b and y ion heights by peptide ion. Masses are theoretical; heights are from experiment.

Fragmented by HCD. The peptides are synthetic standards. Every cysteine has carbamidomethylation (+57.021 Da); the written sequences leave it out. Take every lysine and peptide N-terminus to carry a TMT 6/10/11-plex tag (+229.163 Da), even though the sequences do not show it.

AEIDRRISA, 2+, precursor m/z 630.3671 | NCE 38
177.0870 3 y2
301.2073 10 b1
301.6903 4 y5²⁺
407.7346 2 b5²⁺
415.7458 4 y7²⁺
430.2499 25 b2
446.2722 17 y4
480.2671 2 y8²⁺
485.7852 13 b6²⁺
542.3273 6 b7²⁺
543.3340 9 b3
585.8433 51 b8²⁺
602.3733 80 y5
658.3609 100 b4
814.4620 3 b5
830.4843 3 y7

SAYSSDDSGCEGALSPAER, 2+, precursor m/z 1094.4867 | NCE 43
175.1190 76 y1
317.2022 100 b1
388.2393 75 b2
472.2514 47 y4
551.3027 39 b3
559.2834 20 y5
638.3347 24 b4
672.3675 12 y6
725.3668 14 b5
800.4261 39 y8
840.3937 29 b6
955.4206 42 b7
1042.4526 14 b8
1099.4741 19 b9
1233.5529 47 y12
1348.5797 17 y13
1445.5688 15 b12

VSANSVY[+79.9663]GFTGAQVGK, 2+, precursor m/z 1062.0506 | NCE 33
329.2386 77 b1
376.2757 55 y1
416.2707 35 b2
433.2972 100 y2
487.3078 31 b3
532.3656 47 y3
601.3507 41 b4
660.4242 29 y4
688.3827 37 b5
731.4613 14 y5
787.4511 34 b6
788.4828 45 y6
889.5305 28 y7
1030.4808 21 b7
1036.5989 7 y8
1087.5022 7 b8
1093.6204 27 y9
1234.5707 8 b9
1336.6500 19 y10
1435.7184 5 y11
1463.6769 7 b12
1591.7355 8 b13
1636.7933 3 y13
1690.8040 4 b14
1794.8625 7 y15

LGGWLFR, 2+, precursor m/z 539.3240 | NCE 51
175.1190 81 y1
322.1874 12 y2
343.2543 26 b1
400.2757 36 b2
435.2714 5 y3
457.2972 100 b3
621.3508 1 y4
643.3765 21 b4
678.3722 1 y5
735.3937 5 y6
756.4606 2 b5

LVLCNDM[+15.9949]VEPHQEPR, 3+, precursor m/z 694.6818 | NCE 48
175.1190 34 y1
272.1717 78 y2
333.6695 5 y5²⁺
343.2543 86 b1
382.1959 1 y6²⁺
401.2143 4 y3
442.3227 100 b2
529.2729 11 y4
555.4067 44 b3
666.3318 6 y5
715.4374 8 b4
763.3846 16 y6
829.4803 2 b5
892.4272 1 y7
944.5073 10 b6

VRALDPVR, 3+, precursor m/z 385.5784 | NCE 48
175.1190 100 y1
186.1237 3 y3²⁺
243.1735 37 b2²⁺
274.1874 13 y2
278.6920 9 b3²⁺
329.2386 23 b1
335.2341 7 b4²⁺
371.2401 67 y3
392.7476 23 b5²⁺
485.3397 3 b2
486.2671 2 y4
556.3768 4 b3
599.3511 1 y5
669.4609 1 b4
670.3882 1 y6

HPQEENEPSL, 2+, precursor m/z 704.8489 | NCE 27
219.1339 9 y2
316.1867 100 y3
367.2291 23 b1
425.7165 2 b5²⁺
445.2293 3 y4
482.7379 12 b6²⁺
547.2592 41 b7²⁺
592.3405 7 b3
595.7856 16 b8²⁺
639.3016 8 b9²⁺
721.3831 6 b4
850.4257 9 b5
964.4686 10 b6
1042.4688 4 y9
1093.5111 73 b7

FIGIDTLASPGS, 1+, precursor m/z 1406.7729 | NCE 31
260.1241 7 y3
347.1561 3 y4
377.2386 39 b1
490.3227 37 b2
547.3442 35 b3
632.3250 1 y7
660.4282 33 b4
775.4551 100 b5
876.5028 64 b6
989.5869 65 b7
1060.6240 81 b8
1147.6560 60 b9
1301.7302 4 b11

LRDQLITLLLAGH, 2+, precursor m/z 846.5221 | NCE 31
156.0768 81 y1
213.0982 62 y2
284.1353 43 y3
343.2543 2 b1
397.2194 23 y4
484.8082 3 b6²⁺
510.3035 10 y5
535.3320 11 b7²⁺
591.8740 45 b8²⁺
614.3823 8 b3
623.3875 4 y6
648.4161 100 b9²⁺
704.9581 57 b10²⁺
724.4352 6 y7
740.4766 38 b11²⁺
768.9874 26 b12²⁺
855.5250 2 b5
968.6090 8 b6
1069.6567 4 b7
1182.7407 12 b8
1295.8248 23 b9
1408.9089 22 b10
1479.9460 27 b11
1536.9675 41 b12

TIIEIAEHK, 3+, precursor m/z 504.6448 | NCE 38
257.1710 50 y2²⁺
321.6923 5 y3²⁺
331.2179 8 b1
357.2108 14 y4²⁺
376.2757 95 y1
413.7528 6 y5²⁺
444.3019 34 b2
513.3347 50 y2
557.3860 38 b3
568.8293 3 b8²⁺
642.3773 20 y3
686.4286 100 b4
713.4144 21 y4
799.5127 22 b5
826.4984 4 y5
870.5498 15 b6
955.5410 3 y6
999.5924 9 b7

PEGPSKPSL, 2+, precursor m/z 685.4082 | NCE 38
219.1339 3 y2
316.1867 16 y3
327.2230 3 b1
429.2683 4 y6²⁺
456.2656 83 b2
513.2870 32 b3
527.8185 100 b6²⁺
576.3448 4 b7²⁺
610.3398 3 b4
619.8609 22 b8²⁺
673.4446 14 y4
697.3718 12 b5
760.4766 4 y5
857.5294 18 y6
914.5508 38 y7
1043.5934 7 y8
1054.6298 3 b6

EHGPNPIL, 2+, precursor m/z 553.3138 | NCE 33
245.1860 2 y2
325.6766 1 b4²⁺
342.2387 12 y3
359.2128 3 b1
382.6981 100 b5²⁺
431.2245 83 b6²⁺
487.7665 14 b7²⁺
496.2717 11 b2
764.3889 28 b5